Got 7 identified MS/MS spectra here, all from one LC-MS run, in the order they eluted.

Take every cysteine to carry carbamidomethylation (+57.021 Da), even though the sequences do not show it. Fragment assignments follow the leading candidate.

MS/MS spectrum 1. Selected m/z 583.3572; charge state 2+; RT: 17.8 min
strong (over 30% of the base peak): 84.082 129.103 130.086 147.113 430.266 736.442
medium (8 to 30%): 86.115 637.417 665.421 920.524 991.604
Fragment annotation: imm. K-17 84.082, y1-18 129.103, y1-17 130.086, y1 147.113, y4 430.266, a7 637.417, b7 665.421, b8 736.442, b10 920.524, y11-18 991.604
Sequences that fit:
- RLAPGAVAPSVK | 0.90

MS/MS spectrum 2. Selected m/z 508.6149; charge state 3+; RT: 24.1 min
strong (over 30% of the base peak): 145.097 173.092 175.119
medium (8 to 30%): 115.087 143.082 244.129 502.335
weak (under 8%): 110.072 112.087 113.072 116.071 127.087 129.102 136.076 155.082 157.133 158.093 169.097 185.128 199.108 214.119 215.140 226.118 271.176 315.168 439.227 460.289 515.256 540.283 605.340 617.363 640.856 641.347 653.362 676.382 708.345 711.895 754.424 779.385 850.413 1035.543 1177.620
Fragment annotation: imm. H 110.072, imm. R-17 112.087, int(AA-28) 115.087, int(AA) 143.082, a2 145.097, b2-18 155.082, int(AL-28) 157.133, y1-17 158.093, b2 173.092, y1 175.119, int(AL) 185.128, int(AAA) 214.119, int(TL) 215.140, b3-18 226.118, b3 244.129, y2-17 271.176, b4 315.168, y4 502.335, y9-17^2 540.283, y10^2 605.340, y5 617.363, y11^2 640.856, y12^2 676.382, y13^2 711.895, y6 754.424
Sequences that fit:
- TAAALADRHDTLLR | 0.99

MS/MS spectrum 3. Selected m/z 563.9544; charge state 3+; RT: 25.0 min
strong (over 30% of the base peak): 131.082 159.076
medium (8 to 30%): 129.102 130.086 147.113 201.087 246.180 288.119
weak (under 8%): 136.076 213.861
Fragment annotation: y1-18 129.102, y1-17 130.086, a2 131.082, y1 147.113, b2 159.076, int(AE) 201.087, y2 246.180, b3 288.119
Sequences that fit:
- SAEAEAIDRM(ox)PASVVK | 0.90

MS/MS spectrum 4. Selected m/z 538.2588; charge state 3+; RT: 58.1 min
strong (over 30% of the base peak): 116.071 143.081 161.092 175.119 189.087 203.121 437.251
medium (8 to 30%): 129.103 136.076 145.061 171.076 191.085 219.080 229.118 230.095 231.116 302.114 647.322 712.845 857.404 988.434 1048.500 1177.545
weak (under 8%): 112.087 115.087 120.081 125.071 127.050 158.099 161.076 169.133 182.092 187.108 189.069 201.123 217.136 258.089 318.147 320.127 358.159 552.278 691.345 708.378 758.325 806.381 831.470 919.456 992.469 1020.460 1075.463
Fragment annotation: imm. R-17 112.087, imm. Y 136.076, a2 161.092, b2-18 171.076, y1 175.119, b2 189.087, int(SM-28) 191.085, int(VE-28) 201.123, int(MV-28) 203.121, int(SM) 219.080, int(VE) 229.118, int(MV) 231.116, b3-18 302.114, int(SMV) 318.147, b3 320.127, int(VEE) 358.159, y3 437.251, y4 552.278, y10^2 647.322, y5-17 691.345, y5 708.378, y11^2 712.845, y6-17 806.381, y7-17 919.456, y8-17 1048.500, y9-17 1177.545
Sequences that fit:
- TSMVEELDRDYVR | 0.99

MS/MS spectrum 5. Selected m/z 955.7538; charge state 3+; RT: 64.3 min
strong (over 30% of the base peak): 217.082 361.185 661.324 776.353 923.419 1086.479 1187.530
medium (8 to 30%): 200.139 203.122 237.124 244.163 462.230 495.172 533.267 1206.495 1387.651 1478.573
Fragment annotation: b2 217.082, y3 361.185, y4 462.230, b4 495.172, y5 533.267, y6 661.324, y7 776.353, y8 923.419, y9 1086.479, y10 1187.530, b11 1206.495, y12 1387.651
Sequences that fit:
- TDYDLSSHSEASGQSLTYFDQATGER | 0.90

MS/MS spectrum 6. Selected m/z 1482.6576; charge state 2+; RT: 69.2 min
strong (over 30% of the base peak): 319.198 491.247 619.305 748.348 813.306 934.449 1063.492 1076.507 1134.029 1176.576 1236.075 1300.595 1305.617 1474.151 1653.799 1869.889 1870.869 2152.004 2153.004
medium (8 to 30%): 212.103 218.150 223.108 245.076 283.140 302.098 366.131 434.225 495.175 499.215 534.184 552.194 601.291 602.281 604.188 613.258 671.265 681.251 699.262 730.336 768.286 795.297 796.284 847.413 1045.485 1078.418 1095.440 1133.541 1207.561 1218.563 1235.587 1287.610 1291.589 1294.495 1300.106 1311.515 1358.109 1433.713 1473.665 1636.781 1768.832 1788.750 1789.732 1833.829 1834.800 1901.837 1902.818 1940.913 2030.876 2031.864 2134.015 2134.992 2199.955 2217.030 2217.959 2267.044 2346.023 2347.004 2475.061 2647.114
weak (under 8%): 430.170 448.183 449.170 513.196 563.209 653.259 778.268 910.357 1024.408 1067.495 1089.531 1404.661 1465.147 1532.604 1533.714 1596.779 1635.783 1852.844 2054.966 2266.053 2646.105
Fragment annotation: int(NP) 212.103, y2 218.150, a2 223.108, int(DE) 245.076, int(PNA) 283.140, int(DEG) 302.098, y3 319.198, b3 366.131, y4 434.225, int(EGFN) 448.183, int(DEGF) 449.170, y5 491.247, b4 495.175, int(PNATD) 499.215, b5-18 534.184, b5 552.194, y6-18 601.291, y6-17 602.281, y6 619.305, a6 671.265, b6-18 681.251, b6 699.262, y7-18 730.336, y7 748.348, b7-18 795.297, b7-17 796.284, b7 813.306, y8 847.413, b8 910.357, y9 934.449, b9 1024.408, y10-18 1045.485, y10 1063.492, y20-18^2 1067.495, y20^2 1076.507, b10-17 1078.418, b10 1095.440, y11 1176.576, y12-18 1287.610, y24-17^2 1291.589, b12-17 1294.495, y24^2 1300.106, y12 1305.617, b12 1311.515, y13 1433.713, precursor-18^2 1473.665, precursor-17^2 1474.151, y14 1596.779, y15-18 1635.783, y15-17 1636.781, y15 1653.799, y16 1768.832, b16 1788.750, y17-17 1852.844, y17 1869.889, b17 1901.837, y18 1940.913, b18 2030.876, b18 M+1 2031.864, y19 2054.966, y20-18 2134.015, y20-17 2134.992, y20 2152.004, y20 M+1 2153.004, b20-17 2199.955, y21 2266.053, y21 M+1 2267.044, b21 2346.023, b24 2646.105
Sequences that fit:
- SYDEGFNPNATDGYKEIESVEQGDTAK | 0.99

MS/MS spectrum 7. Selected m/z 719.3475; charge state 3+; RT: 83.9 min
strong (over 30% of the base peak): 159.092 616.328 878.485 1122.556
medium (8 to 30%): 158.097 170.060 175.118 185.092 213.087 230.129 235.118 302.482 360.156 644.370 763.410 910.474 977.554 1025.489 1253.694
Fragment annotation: imm. W 159.092, y1 175.118, a2 230.129, int(PH) 235.118, y6 644.370, y7-18 763.410, y8 878.485, y9 977.554, y11 1253.694
Sequences that fit:
- WADDGDGWYLVPHGEIVAR | 0.90

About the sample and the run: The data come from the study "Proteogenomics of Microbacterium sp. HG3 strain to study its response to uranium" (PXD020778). The sample was sourced from Microbacterium sp. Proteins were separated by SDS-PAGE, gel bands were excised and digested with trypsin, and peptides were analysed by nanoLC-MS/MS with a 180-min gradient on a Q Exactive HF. Sample conditions: strain: HG3. Protease for the digest: trypsin. Measured on Q Exactive HF.